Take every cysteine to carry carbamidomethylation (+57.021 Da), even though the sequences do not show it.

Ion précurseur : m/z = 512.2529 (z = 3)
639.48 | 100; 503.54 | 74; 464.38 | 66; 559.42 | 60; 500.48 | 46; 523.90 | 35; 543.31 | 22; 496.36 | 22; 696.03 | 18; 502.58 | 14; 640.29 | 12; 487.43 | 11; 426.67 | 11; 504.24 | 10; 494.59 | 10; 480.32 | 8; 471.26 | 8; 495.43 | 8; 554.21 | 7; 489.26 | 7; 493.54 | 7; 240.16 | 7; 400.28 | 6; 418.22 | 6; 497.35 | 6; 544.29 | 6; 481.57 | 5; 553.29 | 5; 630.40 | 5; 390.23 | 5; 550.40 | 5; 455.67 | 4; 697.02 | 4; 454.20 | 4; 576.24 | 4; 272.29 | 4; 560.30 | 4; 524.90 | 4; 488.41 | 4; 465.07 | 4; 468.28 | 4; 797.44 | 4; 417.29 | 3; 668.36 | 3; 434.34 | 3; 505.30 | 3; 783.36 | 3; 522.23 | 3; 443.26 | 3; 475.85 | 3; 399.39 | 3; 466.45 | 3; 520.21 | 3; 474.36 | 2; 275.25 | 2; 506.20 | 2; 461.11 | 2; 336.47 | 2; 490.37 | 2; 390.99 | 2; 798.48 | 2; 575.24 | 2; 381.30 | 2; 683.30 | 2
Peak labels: {"418.22": "b4", "426.67": "y11(3+)", "464.38": "y12(3+)", "480.32": "y8(2+)", "489.26": "b5", "490.37": "b5 iso1", "523.90": "y9(2+)", "543.31": "y5", "544.29": "y5 iso1", "559.42": "y10(2+)", "576.24": "b6", "639.48": "y11(2+)", "696.03": "y12(2+)"}
Peptide matches:
* GSLCASCQKPITGR [near certain, 99%]
Modifications: only the fixed ones
Calculated mass: 1533.7392 Da
Neutral mass: 1533.737 Da

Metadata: The sample is from Magallana gigas. Conditions of this sample: material: gill mitochondria; extract: phosphoprotein-enriched mitochondrial proteins. Digestion enzyme: trypsin. Fragmentation was done with CID. Low-resolution MS/MS; allow 0.5 m/z on fragment masses.